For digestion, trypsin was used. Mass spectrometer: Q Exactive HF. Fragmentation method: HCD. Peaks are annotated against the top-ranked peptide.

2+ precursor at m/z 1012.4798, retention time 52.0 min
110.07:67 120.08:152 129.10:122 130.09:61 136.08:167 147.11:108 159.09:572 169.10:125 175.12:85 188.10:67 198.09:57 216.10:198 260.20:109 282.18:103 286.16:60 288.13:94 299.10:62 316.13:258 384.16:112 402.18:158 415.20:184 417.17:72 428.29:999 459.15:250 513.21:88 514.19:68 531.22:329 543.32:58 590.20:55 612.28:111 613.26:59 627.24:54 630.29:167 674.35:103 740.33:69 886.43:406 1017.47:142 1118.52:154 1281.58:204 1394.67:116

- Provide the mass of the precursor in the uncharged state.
  Using (m/z − 1.00728) × 2, the mass is 2022.945 Da.

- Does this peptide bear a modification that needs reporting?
  Nope.

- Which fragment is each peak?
  y(1) +K at 147.11, y(2) +L at 260.20, y(4) +PA at 428.29, y(6) +MD at 674.35, y(8) +PD at 886.43, y(9) +M at 1017.47, y(10) +T at 1118.52, y(11) +Y at 1281.58, y(12) +I at 1394.67, b(2) +NT at 216.10, b(3) +W at 402.18, b(4) +E at 531.22, b(5) +V at 630.29, y(1)-H2O at 129.10, y(1)-NH3 at 130.09, b(2)-H2O at 198.09, b(3)-H2O at 384.16, b(4)-H2O at 513.21, b(4)-NH3 at 514.19, b(5)-H2O at 612.28, b(5)-NH3 at 613.26, a(2) at 188.10, int PA at 169.10, int PAL at 282.18, int TW at 288.13, int WE at 316.13, int WEV at 415.20, int TWE at 417.17, int PDMD at 459.15, int PDMDPA at 627.24, imm(Y) at 136.08, imm(W) at 159.09

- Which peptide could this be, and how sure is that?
  NTWEVIYTMPDMDPALK 99%

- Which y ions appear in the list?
  y1, y2, y4, y6, y8, y9, y10, y11 and y12.

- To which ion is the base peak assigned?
  It is y(4) at m/z 428.29: the last 4 residues (PALK), charge 1+.